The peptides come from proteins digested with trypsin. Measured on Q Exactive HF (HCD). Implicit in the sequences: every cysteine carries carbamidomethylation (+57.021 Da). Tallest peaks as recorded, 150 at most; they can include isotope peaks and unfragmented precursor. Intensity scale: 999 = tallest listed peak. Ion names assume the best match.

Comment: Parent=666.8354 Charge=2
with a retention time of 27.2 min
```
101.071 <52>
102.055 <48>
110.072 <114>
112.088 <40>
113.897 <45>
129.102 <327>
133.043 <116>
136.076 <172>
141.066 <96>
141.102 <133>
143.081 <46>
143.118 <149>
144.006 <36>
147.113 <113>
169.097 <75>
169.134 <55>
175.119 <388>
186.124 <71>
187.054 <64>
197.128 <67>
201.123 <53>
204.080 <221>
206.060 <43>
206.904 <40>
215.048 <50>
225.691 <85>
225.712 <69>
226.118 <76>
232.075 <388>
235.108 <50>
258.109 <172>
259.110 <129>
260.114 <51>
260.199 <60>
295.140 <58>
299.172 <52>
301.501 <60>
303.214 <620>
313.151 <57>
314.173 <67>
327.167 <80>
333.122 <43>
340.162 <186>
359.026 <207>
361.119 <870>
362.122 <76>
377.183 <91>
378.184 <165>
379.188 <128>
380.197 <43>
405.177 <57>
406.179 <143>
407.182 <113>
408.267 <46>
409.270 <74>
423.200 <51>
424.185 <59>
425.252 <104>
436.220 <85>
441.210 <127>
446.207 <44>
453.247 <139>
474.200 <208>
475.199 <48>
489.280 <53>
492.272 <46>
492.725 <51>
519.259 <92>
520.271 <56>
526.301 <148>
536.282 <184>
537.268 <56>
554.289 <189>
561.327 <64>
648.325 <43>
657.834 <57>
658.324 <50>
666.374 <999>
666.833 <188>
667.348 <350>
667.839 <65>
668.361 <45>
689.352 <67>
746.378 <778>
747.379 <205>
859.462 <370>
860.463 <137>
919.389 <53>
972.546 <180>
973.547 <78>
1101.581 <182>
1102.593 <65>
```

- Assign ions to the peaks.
  361.12 is b3, 746.38 is y7, 303.21 is y2, 232.08 is b2, 175.12 is y1, 859.46 is y8, 204.08 is a2, 474.20 is b4, 747.38 is y7 iso1, 666.83 is precursor++, 1101.58 is y10, 972.55 is y9, 258.11 is int. GAE, 860.46 is y8 iso1, 133.04 is a1, 973.55 is y9 iso1, 362.12 is b3 iso1, 689.35 is y6, 314.17 is int. AEL, 1102.59 is y10 iso1, 657.83 is precursor-H2O++, 489.28 is y4, 658.32 is precursor-NH3++, 102.06 is Imm-E, 446.21 is a4, 333.12 is a3, 112.09 is Imm-R-NH3

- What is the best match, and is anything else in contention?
  - CAELLGAEADKR (secure, 99%)